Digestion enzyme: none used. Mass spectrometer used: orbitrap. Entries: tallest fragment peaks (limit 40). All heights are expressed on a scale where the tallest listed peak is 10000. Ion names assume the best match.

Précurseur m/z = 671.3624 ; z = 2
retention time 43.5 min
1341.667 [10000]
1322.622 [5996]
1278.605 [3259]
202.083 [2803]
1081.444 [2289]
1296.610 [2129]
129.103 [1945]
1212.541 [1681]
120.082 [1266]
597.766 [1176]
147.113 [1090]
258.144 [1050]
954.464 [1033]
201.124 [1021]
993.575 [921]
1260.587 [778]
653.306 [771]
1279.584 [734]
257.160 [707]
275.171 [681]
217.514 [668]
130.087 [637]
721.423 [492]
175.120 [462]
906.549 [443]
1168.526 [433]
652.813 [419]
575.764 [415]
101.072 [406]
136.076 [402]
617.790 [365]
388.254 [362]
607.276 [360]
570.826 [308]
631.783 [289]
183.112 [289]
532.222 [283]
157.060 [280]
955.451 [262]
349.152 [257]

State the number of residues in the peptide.
Number of residues: 12.

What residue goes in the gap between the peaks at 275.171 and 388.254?
The interval measures 113.083 and matches leucine or isoleucine (L/I), residue mass 113.084.

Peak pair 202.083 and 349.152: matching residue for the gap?
The gap is 147.069, which matches phenylalanine (F), residue mass 147.068.

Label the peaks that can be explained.
147.113 y1+ +K
275.171 y2+ +Q
388.254 y3+ +I
721.423 y6+ +GYI
906.549 y8+ +GK
993.575 y9+ +S
570.826 y10++ +F
202.083 b2+ +SN
349.152 b3+ +F
954.464 b9+
129.103 y1-H2O+
130.087 y1-NH3+
257.160 y2-H2O+
258.144 y2-NH3+
101.072 imm Q
120.082 imm F
136.076 imm Y

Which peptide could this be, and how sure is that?
SNFSGKGYIIQK
Certainty: secure, 99%

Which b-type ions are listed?
b2, b3 and b9.

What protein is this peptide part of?
Ribosome quality control complex subunit NEMF (NEMF, O60524), residues 240 to 251.

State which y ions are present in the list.
y1, y2, y3, y6, y8, y9 and y10.

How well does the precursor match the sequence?
Calculated m/z: 671.3617; error: +1.0 ppm.